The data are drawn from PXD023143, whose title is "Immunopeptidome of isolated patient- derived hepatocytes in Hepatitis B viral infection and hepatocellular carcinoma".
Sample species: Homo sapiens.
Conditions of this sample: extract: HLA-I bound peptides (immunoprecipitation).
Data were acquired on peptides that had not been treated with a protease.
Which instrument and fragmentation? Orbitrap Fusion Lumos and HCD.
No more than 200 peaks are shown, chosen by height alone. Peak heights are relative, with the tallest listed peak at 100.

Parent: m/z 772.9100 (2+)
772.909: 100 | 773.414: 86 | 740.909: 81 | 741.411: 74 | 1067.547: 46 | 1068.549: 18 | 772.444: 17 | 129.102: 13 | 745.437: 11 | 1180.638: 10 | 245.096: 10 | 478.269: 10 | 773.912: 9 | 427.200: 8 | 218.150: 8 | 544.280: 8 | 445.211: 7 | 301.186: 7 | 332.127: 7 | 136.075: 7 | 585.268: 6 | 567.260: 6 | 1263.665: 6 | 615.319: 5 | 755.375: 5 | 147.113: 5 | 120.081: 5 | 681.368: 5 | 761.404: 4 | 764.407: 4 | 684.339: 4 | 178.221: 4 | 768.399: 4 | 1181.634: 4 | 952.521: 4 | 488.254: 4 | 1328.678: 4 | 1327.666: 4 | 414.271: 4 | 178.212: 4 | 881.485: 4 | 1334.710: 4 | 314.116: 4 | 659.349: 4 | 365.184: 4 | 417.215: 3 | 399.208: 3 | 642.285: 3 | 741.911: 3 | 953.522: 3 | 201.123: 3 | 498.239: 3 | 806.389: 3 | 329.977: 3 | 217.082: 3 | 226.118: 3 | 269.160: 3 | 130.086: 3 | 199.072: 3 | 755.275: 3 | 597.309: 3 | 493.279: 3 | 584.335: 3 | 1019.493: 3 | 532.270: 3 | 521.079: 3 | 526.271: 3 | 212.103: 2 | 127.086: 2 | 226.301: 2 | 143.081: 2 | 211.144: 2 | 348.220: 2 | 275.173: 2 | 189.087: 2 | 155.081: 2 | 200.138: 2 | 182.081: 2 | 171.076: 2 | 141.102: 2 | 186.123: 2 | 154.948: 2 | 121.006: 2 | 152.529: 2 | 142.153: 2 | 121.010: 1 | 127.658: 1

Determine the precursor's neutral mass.
Applying (m/z − 1.00728) × 2 yields 1543.805 Da.

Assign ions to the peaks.
147.113,y1
218.150,y2
365.184,y3
478.269,y4
681.368,b7
768.399,b8
881.485,b9
952.521,b10
1067.547,b11
1180.638,b12
1327.666,b13
129.102,y1-H2O
130.086,y1-NH3
200.138,y2-H2O
201.123,y2-NH3
301.186,y3-CH4SO
414.271,y4-CH4SO
1263.665,b13-CH4SO
1334.710,b14-CH4SO
740.909,parent-CH4SO(2+)
772.909,parent(2+)
741.411,parent-CH4SO(2+) M+1
741.911,parent-CH4SO(2+) M+2
773.414,parent(2+) M+1
773.912,parent(2+) M+2
953.522,b10 M+1
1068.549,b11 M+1
1181.634,b12 M+1
1328.678,b13 M+1

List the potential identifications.
[Gln->pyro-Glu]-QRAITGASLADIM[Oxidation]AK, 99%

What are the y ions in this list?
y1, y2, y3 and y4.

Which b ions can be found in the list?
b7, b8, b9, b10, b11, b12 and b13.

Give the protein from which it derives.
Large ribosomal subunit protein eL24 (RPL24, P83731), residues 79 to 93.